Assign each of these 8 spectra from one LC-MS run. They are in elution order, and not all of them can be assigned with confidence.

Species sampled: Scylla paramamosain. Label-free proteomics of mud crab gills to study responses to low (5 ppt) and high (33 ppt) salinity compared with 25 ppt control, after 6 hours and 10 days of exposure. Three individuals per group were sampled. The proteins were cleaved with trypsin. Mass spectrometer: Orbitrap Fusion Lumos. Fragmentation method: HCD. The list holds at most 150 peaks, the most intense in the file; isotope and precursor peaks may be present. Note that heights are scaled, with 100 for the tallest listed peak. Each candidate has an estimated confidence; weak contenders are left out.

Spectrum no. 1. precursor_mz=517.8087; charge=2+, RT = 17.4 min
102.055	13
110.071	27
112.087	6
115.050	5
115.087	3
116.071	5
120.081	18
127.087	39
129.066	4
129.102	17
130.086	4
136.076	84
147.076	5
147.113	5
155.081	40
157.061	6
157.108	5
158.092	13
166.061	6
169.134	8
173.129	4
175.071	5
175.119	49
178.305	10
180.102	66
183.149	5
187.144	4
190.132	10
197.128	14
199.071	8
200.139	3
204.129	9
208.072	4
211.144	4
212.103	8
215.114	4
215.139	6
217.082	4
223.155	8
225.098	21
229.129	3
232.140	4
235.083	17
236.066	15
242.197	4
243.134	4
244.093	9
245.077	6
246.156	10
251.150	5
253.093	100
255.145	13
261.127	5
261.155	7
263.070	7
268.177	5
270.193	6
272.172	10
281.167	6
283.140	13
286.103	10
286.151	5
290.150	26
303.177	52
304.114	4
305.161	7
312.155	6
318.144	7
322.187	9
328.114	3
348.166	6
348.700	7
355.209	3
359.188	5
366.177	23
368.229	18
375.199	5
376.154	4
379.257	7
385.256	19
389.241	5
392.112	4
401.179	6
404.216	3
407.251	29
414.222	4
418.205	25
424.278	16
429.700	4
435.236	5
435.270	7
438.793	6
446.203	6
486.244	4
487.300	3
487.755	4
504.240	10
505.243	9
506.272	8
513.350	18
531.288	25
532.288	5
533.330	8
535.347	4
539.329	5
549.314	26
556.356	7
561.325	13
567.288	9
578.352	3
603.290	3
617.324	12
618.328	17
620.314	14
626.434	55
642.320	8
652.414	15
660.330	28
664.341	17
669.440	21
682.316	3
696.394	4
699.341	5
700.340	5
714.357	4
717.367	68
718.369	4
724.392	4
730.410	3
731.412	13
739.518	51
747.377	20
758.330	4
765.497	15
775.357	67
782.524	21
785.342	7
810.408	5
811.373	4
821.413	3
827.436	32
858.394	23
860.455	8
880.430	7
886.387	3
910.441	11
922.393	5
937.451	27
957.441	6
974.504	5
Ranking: {"DHIIK[+43.0058]PIR": "very likely"}
Calculated monoisotopic mass: 1033.6033 Da
Error: -0.4 ppm
Intensity explained: 20%
Backbone bonds with an ion: 5 of 7
Precursor neutral mass: 1033.603 Da
Annotated peaks:
m/z 253.093: b2
m/z 175.119: y1
m/z 110.071: imm(H)
m/z 366.177: b3
m/z 669.440: y5
m/z 782.524: y6
m/z 225.098: a2
m/z 385.256: y3
m/z 368.229: y3-NH3
m/z 235.083: b2-H2O
m/z 652.414: y5-NH3
m/z 765.497: y6-NH3
m/z 158.092: y1-NH3
m/z 556.356: y4
m/z 270.193: y2-H2O
m/z 112.087: imm(R-NH3)
m/z 348.166: b3-H2O
m/z 539.329: y4-NH3
m/z 157.108: y1-H2O

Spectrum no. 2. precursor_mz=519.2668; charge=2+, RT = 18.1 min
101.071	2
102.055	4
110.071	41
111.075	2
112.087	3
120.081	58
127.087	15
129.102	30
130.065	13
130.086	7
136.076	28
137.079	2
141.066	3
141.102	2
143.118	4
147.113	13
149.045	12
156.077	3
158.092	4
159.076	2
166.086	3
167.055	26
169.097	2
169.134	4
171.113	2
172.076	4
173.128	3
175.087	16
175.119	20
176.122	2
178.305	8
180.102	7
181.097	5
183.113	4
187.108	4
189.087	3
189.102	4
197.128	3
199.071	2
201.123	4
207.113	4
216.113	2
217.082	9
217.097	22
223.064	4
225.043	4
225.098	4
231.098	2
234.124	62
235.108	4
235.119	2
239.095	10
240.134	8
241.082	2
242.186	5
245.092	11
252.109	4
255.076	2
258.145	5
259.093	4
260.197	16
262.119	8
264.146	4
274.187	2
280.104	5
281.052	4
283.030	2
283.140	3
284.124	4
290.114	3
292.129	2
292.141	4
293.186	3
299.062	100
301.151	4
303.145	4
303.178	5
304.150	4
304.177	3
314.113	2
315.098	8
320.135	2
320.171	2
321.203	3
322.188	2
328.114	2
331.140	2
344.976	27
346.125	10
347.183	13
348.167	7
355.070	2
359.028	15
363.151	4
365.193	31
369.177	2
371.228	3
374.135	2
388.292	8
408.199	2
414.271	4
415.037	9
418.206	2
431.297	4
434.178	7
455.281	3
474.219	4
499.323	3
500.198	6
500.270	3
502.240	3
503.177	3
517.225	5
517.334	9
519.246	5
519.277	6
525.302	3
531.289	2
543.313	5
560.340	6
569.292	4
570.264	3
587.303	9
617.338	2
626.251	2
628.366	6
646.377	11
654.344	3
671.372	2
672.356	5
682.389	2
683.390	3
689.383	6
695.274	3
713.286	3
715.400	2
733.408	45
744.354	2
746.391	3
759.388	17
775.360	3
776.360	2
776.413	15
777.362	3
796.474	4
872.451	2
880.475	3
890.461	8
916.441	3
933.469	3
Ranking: {"NFSEEK[+43.0058]LK": "likely"}
Precursor neutral mass: 1036.519 Da
Annotated peaks:
m/z 234.124: a2
m/z 120.081: imm(F)
m/z 129.102: y1-H2O
m/z 759.388: y6-NH3
m/z 260.197: y2
m/z 776.413: y6
m/z 147.113: y1
m/z 245.092: b2-NH3
m/z 346.125: internal SEE
m/z 262.119: b2
m/z 130.086: y1-NH3
m/z 560.340: y4
m/z 689.383: y5
m/z 672.356: y5-NH3
m/z 543.313: y4-NH3
m/z 517.225: internal SEEK[+43.0058]
m/z 242.186: y2-H2O
m/z 431.297: y3
m/z 102.055: imm(E)
m/z 414.271: y3-NH3
m/z 331.140: b3-H2O
m/z 671.372: y5-H2O
m/z 328.114: internal SEE-H2O

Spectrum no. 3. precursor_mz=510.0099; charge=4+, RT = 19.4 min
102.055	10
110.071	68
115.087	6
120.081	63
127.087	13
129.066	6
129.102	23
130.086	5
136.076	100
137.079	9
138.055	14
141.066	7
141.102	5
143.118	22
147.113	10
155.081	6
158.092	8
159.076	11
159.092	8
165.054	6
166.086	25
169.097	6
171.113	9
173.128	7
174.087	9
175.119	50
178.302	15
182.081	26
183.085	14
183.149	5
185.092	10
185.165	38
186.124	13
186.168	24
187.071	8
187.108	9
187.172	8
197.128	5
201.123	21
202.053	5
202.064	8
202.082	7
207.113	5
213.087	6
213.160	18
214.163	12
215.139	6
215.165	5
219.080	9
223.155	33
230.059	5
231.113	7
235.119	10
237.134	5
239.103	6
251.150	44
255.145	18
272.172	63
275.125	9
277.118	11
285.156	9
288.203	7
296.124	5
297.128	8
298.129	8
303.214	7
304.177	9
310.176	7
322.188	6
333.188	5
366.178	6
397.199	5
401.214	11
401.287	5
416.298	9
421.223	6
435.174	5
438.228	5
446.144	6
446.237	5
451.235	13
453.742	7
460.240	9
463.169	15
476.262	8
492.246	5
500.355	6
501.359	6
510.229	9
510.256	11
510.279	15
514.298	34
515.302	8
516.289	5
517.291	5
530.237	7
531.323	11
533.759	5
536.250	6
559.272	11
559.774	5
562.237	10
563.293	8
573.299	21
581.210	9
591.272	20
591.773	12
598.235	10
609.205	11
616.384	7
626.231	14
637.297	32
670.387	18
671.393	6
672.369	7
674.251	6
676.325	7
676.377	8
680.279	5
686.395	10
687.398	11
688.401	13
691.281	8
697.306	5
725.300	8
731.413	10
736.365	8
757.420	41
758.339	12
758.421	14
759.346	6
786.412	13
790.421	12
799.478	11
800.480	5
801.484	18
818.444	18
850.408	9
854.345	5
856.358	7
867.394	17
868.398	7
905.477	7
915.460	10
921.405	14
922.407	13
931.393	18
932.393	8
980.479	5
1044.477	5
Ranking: {"HLAGEGRPTM[+15.9949]DVSGVIEPR": "near certain"}
Calculated monoisotopic mass: 2036.0109 Da
Error: -0.2 ppm
Intensity explained: 26%
Backbone bonds with an ion: 11 of 18
Precursor neutral mass: 2036.010 Da
Annotated peaks:
m/z 110.071: imm(H)
m/z 272.172: y2
m/z 175.119: y1
m/z 251.150: b2
m/z 757.420: y7
m/z 514.298: y4
m/z 223.155: a2
m/z 591.272: b11^2+
m/z 255.145: y2-NH3
m/z 670.387: y6
m/z 758.421: y7 isotope
m/z 451.235: b9-H2O^2+
m/z 591.773: b11^2+ isotope
m/z 401.214: y3
m/z 102.055: imm(E)
m/z 304.177: b3-H2O
m/z 460.240: b9^2+
m/z 158.092: y1-NH3
m/z 515.302: y4 isotope
m/z 671.393: y6 isotope
m/z 322.188: b3
m/z 533.759: b10^2+

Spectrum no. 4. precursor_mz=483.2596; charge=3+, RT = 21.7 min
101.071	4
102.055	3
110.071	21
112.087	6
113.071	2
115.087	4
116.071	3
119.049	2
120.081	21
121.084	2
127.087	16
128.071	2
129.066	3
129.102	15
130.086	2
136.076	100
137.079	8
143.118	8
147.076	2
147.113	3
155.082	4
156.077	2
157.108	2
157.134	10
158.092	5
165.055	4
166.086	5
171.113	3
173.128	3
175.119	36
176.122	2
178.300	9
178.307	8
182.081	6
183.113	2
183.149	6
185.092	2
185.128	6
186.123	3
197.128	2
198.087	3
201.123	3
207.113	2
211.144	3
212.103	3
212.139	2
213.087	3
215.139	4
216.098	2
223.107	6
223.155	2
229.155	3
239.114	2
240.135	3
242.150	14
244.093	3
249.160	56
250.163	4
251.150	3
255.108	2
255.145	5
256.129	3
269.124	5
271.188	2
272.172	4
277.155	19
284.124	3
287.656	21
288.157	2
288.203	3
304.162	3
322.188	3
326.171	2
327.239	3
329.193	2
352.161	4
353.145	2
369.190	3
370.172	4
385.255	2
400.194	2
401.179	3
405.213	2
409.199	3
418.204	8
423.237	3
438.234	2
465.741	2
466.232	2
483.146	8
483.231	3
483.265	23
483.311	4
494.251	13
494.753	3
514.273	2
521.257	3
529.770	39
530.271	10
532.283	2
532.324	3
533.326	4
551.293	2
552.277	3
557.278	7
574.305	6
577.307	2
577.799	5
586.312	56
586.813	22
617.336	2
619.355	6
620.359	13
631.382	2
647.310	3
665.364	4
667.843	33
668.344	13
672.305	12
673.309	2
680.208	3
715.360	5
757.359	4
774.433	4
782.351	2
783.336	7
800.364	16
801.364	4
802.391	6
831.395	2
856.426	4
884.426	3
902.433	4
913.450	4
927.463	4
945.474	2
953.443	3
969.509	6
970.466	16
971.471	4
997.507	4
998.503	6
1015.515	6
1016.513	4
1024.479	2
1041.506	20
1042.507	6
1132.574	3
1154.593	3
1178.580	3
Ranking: {"IYLAGLQDRNER": "near certain"}
Calculated monoisotopic mass: 1446.7579 Da
Error: -0.7 ppm
Intensity explained: 60%
Backbone bonds with an ion: 10 of 11
Precursor neutral mass: 1446.757 Da
Annotated peaks:
m/z 136.076: imm(Y)
m/z 249.160: a2
m/z 586.312: y10^2+
m/z 529.770: y9^2+
m/z 175.119: y1
m/z 667.843: y11^2+
m/z 586.813: y10^2+ isotope
m/z 287.656: y4^2+
m/z 1041.506: y9-NH3
m/z 277.155: b2
m/z 800.364: y6-NH3
m/z 970.466: y8-NH3
m/z 242.150: internal LQ
m/z 668.344: y11^2+ isotope
m/z 494.251: y8^2+
m/z 672.305: y5-NH3
m/z 530.271: y9^2+ isotope
m/z 157.134: internal LA-CO
m/z 143.118: internal GL-CO
m/z 418.204: y3
m/z 137.079: imm(Y) isotope
m/z 557.278: y4-NH3
m/z 185.128: internal LA
m/z 574.305: y4
m/z 1042.507: y9-NH3 isotope
m/z 112.087: imm(R-NH3)
m/z 158.092: y1-NH3
m/z 577.799: y10-NH3^2+
m/z 250.163: a2 isotope
m/z 101.071: imm(Q)
m/z 971.471: y8-NH3 isotope
m/z 801.364: y6-NH3 isotope
m/z 913.450: y7-NH3
m/z 171.113: internal GL
m/z 521.257: y9-NH3^2+
m/z 401.179: y3-NH3
m/z 244.093: internal QD
m/z 129.066: internal AG
m/z 494.753: y8^2+ isotope
m/z 304.162: y2
m/z 409.199: y6^2+
m/z 102.055: imm(E)
m/z 1154.593: y10-NH3
m/z 400.194: y3-H2O
m/z 465.741: y7^2+
m/z 631.382: b6
m/z 216.098: internal QD-CO
m/z 176.122: y1 isotope
m/z 673.309: y5-NH3 isotope
m/z 288.157: y4^2+ isotope
m/z 157.108: y1-H2O
m/z 577.307: y10-H2O^2+
m/z 405.213: internal YLAG

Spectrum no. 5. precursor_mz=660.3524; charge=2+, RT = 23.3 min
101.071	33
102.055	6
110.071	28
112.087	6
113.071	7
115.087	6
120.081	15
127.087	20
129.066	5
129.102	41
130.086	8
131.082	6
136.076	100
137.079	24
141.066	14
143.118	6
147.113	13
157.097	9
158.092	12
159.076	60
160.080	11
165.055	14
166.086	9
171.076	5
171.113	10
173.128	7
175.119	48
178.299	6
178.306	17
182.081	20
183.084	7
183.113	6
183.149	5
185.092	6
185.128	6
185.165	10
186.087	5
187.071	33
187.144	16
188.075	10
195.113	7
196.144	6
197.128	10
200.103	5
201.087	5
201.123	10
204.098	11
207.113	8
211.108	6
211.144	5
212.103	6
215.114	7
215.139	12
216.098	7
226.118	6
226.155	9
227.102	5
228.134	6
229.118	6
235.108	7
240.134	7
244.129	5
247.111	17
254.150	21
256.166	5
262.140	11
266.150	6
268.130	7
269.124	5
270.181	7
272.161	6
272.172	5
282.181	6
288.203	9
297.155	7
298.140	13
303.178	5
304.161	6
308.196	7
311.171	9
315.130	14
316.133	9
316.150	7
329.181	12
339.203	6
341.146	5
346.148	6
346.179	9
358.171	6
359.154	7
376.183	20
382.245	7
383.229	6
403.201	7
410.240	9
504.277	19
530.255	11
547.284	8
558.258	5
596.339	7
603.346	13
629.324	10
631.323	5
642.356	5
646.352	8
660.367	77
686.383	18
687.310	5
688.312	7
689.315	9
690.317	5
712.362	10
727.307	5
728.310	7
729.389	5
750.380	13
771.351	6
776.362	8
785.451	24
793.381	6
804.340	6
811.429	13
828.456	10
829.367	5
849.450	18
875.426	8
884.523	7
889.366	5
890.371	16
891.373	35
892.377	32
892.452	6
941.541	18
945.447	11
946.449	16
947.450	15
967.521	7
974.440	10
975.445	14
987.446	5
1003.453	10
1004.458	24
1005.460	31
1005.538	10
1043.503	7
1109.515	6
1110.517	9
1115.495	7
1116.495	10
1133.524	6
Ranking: no reliable match
Precursor neutral mass: 1318.690 Da

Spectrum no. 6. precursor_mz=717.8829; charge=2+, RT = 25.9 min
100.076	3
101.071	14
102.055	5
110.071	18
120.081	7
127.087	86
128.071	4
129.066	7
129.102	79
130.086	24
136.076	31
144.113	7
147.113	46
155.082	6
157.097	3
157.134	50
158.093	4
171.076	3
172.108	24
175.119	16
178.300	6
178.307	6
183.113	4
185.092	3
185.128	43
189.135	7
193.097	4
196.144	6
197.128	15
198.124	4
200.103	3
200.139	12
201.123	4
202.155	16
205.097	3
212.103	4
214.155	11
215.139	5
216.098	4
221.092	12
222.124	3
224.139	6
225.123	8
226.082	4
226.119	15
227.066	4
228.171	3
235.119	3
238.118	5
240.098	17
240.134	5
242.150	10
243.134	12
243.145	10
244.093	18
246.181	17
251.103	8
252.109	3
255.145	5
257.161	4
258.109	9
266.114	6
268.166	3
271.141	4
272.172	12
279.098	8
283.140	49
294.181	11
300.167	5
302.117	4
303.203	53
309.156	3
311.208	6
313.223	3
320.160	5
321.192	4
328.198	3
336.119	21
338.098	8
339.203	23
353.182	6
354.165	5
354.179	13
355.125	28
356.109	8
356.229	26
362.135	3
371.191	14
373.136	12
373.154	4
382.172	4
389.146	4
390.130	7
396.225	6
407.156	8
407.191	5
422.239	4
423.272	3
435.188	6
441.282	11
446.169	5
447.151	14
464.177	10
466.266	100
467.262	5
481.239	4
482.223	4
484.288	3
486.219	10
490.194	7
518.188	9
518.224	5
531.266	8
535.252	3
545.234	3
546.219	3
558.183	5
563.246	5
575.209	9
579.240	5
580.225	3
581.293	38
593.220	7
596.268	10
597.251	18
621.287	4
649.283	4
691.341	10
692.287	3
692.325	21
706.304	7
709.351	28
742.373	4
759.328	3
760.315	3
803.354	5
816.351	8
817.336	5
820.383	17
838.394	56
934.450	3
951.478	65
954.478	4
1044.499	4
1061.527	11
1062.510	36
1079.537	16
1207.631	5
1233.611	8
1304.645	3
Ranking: {"LAK[+43.0058]QLEQDYGVK": "very likely"}
Calculated monoisotopic mass: 1433.7514 Da
Error: -0.1 ppm
Intensity explained: 62%
Backbone bonds with an ion: 10 of 11
Precursor neutral mass: 1433.751 Da
Annotated peaks:
m/z 466.266: y4
m/z 129.102: y1-H2O
m/z 951.478: y8
m/z 838.394: y7
m/z 303.203: y3
m/z 157.134: a2
m/z 147.113: y1
m/z 185.128: b2
m/z 581.293: y5
m/z 1062.510: y9-NH3
m/z 136.076: imm(Y)
m/z 709.351: y6
m/z 355.125: internal EQD-H2O
m/z 356.229: b3
m/z 130.086: y1-NH3
m/z 339.203: b3-NH3
m/z 692.325: y6-NH3
m/z 336.119: internal DYG
m/z 244.093: internal QD
m/z 820.383: y7-H2O
m/z 240.098: internal EQ-H2O
m/z 246.181: y2
m/z 1079.537: y9
m/z 101.071: imm(Q)
m/z 371.191: internal QLE
m/z 272.172: internal K[+43.0058]Q-CO
m/z 221.092: internal YG
m/z 373.136: internal EQD
m/z 243.134: internal LE
m/z 1061.527: y9-H2O
m/z 214.155: internal QL-CO
m/z 691.341: y6-H2O
m/z 464.177: internal QDYG
m/z 243.145: internal AK[+43.0058]
m/z 486.219: internal LEQD
m/z 242.150: internal QL
m/z 258.109: internal EQ
m/z 531.266: y9-H2O^2+
m/z 251.103: internal DY-CO
m/z 225.123: internal LE-H2O
m/z 279.098: internal DY
m/z 407.156: internal QDY
m/z 1233.611: y10-NH3
m/z 353.182: internal QLE-H2O
m/z 435.188: internal DYGV
m/z 102.055: imm(E)
m/z 300.167: internal K[+43.0058]Q
m/z 215.139: internal LE-CO
m/z 467.262: b4-NH3
m/z 320.160: internal YGV
m/z 193.097: internal YG-CO
m/z 216.098: internal QD-CO
m/z 157.097: internal GV
m/z 1304.645: y11-NH3
m/z 252.109: internal DY-CO isotope
m/z 228.171: y2-H2O
m/z 934.450: y8-NH3
m/z 484.288: b4

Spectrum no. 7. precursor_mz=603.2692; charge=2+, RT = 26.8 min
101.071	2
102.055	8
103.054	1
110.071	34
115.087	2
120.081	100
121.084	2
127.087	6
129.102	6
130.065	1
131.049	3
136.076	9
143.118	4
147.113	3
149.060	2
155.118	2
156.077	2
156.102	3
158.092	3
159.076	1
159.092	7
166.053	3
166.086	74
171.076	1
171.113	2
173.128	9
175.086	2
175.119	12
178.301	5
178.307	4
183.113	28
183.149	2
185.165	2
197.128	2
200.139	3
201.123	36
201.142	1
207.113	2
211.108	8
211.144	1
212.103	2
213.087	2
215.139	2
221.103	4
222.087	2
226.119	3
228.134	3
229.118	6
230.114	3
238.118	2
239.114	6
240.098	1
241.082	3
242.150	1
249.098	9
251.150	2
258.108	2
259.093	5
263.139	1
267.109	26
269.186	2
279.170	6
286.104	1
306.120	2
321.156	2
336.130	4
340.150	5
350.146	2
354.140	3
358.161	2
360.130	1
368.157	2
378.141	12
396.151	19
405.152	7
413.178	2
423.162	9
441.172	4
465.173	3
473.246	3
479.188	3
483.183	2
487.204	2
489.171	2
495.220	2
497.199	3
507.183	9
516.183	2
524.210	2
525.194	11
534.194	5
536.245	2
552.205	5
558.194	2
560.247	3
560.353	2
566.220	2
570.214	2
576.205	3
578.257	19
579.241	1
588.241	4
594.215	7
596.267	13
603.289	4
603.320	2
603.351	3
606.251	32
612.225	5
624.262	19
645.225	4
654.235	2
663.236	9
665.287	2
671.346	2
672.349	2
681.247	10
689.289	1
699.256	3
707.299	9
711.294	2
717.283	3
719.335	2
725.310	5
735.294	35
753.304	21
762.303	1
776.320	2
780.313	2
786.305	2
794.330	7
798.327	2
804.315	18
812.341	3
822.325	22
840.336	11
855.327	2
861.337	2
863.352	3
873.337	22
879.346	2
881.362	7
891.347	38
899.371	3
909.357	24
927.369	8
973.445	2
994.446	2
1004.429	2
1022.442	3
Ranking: {"EVEEHESSLF": "near certain"}
Calculated monoisotopic mass: 1204.5248 Da
Error: -0.8 ppm
Intensity explained: 56%
Backbone bonds with an ion: 8 of 9
Precursor neutral mass: 1204.524 Da
Annotated peaks:
m/z 120.081: imm(F)
m/z 166.086: y1
m/z 201.123: a2
m/z 735.294: b6-H2O
m/z 110.071: imm(H)
m/z 606.251: b5-H2O
m/z 267.109: internal EH
m/z 909.357: b8-H2O
m/z 822.325: b7-H2O
m/z 753.304: b6
m/z 396.151: internal EEH
m/z 624.262: b5
m/z 596.267: a5
m/z 378.141: internal EEH-H2O
m/z 525.194: internal EEHE
m/z 840.336: b7
m/z 249.098: internal EH-H2O
m/z 211.108: b2-H2O
m/z 102.055: a1
m/z 927.369: b8
m/z 239.114: internal EH-CO
m/z 279.170: y2
m/z 229.118: b2
m/z 725.310: a6
m/z 340.150: b3-H2O
m/z 259.093: internal EE
m/z 336.130: internal HES-H2O
m/z 441.172: internal HESS
m/z 899.371: a8
m/z 354.140: internal HES
m/z 241.082: internal EE-H2O
m/z 1022.442: b9-H2O
m/z 812.341: a7
m/z 358.161: b3
m/z 719.335: y6
m/z 487.204: b4
m/z 121.084: imm(F) isotope
m/z 483.183: internal EHES
m/z 495.220: internal VEEH

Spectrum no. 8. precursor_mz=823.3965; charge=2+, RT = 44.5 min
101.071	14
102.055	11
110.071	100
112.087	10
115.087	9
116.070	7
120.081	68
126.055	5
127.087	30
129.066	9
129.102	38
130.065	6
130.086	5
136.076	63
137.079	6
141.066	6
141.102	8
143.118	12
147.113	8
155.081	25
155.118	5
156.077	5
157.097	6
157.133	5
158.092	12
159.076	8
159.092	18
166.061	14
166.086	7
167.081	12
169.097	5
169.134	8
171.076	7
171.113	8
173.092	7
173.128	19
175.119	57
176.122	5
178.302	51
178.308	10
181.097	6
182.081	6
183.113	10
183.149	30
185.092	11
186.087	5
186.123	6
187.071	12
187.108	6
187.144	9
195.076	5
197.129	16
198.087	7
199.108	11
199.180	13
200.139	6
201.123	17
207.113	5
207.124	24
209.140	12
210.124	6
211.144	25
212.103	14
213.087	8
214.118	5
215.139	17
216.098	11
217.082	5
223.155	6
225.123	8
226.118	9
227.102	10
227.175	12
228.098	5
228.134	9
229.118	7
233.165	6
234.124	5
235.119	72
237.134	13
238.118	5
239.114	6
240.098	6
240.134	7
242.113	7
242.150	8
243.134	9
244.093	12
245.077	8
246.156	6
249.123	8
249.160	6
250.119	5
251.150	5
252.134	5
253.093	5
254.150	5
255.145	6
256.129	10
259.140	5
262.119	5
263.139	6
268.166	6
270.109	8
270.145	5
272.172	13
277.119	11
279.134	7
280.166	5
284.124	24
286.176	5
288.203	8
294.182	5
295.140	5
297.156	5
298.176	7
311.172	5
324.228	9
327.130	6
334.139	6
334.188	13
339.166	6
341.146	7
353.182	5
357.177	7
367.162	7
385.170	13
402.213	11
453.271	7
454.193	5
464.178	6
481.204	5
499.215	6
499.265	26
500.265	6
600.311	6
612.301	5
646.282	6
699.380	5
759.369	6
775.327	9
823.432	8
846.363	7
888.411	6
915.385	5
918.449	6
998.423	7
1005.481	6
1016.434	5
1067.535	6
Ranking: {"IPGETNFEASTPHVF": "likely"}
Precursor neutral mass: 1644.778 Da
Annotated peaks:
m/z 110.071: imm(H)
m/z 120.081: imm(F)
m/z 183.149: a2
m/z 499.265: y4
m/z 211.144: b2
m/z 284.124: internal PGE
m/z 385.170: internal PGET
m/z 334.188: internal PHV
m/z 102.055: imm(E)
m/z 402.213: y3
m/z 166.086: y1
m/z 357.177: internal ASTP
m/z 759.369: b7
m/z 268.166: b3
m/z 888.411: b8
m/z 600.311: y5
m/z 646.282: internal PGETNF
m/z 499.215: internal PGETN
m/z 500.265: y4 isotope
m/z 612.301: b6